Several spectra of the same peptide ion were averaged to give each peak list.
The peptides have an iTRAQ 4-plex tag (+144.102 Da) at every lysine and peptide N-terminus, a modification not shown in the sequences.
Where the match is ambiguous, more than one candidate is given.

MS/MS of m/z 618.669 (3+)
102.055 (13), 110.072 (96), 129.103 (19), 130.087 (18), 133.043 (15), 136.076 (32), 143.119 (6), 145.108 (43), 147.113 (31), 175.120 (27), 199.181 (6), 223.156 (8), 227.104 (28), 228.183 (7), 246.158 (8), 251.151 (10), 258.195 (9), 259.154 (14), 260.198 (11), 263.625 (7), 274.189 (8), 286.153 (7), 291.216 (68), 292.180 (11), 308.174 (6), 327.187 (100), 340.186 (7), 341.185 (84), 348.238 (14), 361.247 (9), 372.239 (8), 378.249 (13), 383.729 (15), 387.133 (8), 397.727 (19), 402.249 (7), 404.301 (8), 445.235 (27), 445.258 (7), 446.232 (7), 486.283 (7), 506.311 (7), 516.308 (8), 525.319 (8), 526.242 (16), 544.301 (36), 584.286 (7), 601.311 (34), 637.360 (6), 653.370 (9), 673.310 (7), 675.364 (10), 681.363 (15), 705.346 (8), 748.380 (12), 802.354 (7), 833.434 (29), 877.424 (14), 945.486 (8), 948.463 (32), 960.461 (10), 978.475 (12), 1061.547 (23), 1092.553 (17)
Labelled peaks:
175.120  y1 +R
445.258  y4 +AAQ
675.364  y6 +MV
833.434  y8 +GT
308.174  b1 +Y
445.235  b2 +H
544.301  b3 +V
681.363  b4 +H
341.185  b4^2+
397.727  b5^2+ +L
286.153  y2-17
516.308  a3
653.370  a4
110.072  immonium H
136.076  immonium Y
145.108  cleaved tag
446.232  b2 iso1
Peptide call: YHVHLLNGTMVAAQR
Certainty: confident, 98%
Elemental formula: C79[13C]3H132N25[15N]O21S
Monoisotopic mass: 1852.9852 Da
Intensity explained: 39%
Bonds covered: 9 of 14
Order not fixed by the main ion series: L6-N7, G8-T9, M10-V11, A12-Q14

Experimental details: Taxon: Plasmodium falciparum. Fragmentation used: HCD.